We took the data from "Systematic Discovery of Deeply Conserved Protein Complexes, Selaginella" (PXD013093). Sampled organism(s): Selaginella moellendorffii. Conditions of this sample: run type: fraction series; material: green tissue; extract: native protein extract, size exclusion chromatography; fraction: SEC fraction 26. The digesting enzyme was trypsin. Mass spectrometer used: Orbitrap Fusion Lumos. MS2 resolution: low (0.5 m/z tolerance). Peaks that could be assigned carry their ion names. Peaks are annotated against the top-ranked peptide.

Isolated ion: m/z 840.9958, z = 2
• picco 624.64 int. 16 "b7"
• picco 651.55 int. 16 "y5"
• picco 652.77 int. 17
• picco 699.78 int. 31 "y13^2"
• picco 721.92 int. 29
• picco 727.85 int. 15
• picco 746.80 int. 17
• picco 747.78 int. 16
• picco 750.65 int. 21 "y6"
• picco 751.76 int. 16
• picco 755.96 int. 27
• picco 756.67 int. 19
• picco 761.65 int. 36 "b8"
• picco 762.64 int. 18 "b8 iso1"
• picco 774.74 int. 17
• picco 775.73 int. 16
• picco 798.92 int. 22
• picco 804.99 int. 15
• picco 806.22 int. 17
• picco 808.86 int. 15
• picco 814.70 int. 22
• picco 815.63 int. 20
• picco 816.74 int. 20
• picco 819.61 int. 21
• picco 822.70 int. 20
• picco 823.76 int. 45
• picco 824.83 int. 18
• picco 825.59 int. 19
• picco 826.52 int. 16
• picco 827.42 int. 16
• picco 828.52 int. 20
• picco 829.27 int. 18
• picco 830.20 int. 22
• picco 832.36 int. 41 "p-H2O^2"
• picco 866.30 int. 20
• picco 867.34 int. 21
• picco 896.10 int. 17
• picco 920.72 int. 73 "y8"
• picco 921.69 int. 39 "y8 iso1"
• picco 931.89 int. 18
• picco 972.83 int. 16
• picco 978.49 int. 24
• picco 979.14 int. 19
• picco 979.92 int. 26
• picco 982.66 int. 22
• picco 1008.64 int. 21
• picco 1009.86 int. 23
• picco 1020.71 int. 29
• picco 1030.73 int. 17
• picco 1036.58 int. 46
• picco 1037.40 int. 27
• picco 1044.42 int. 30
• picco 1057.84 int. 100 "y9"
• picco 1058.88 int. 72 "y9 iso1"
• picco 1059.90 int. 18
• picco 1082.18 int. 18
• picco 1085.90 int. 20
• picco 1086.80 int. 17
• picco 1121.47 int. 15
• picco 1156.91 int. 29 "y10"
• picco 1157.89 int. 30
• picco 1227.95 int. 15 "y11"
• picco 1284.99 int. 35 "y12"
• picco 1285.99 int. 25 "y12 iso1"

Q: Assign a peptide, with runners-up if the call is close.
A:
1. GILLGAVHGLVEALYR (confidence 99%)